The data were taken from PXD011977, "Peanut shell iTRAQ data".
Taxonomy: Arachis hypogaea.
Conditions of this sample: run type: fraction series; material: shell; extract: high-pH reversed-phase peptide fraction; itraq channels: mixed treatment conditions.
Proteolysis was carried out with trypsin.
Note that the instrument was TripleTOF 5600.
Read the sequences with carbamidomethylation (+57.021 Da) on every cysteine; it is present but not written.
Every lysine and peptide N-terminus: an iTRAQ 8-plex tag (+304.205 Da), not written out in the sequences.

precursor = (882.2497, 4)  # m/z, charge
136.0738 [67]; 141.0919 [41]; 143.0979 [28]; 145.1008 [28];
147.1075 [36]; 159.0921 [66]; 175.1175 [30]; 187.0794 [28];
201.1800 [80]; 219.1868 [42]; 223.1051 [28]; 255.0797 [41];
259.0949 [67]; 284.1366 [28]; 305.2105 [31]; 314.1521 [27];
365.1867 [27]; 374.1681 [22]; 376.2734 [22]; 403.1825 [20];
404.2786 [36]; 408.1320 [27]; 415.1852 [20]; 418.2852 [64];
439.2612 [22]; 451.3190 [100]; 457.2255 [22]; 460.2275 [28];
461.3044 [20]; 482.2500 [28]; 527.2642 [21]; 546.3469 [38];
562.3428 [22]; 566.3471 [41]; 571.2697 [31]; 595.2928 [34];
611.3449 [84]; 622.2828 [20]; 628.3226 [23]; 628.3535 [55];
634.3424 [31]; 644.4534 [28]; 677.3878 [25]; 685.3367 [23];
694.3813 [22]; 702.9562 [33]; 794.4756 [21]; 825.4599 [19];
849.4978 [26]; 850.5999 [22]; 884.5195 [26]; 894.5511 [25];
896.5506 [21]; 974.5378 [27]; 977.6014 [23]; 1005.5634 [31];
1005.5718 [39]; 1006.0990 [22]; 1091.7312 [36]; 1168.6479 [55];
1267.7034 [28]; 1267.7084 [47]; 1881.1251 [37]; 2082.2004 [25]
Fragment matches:
y1: 451.3190
y2: 566.3471
b2: 850.5999
b7++: 702.9562
b10++: 884.5195
b11: 1881.1251
cleaved tag: 305.2105
Assignment: LKLELAQFSELEAFAQFASDLDK
ID confidence: strong, 90%
Other contenders: VGTPKLTLGGNILRPCTEQQSTDK (very weak, 5%)
Modifications: only the fixed ones; Mass error: +4.6 ppm; Explained intensity: 13%; Backbone bonds with an ion: 6 of 22; Measured neutral mass: 3524.970 Da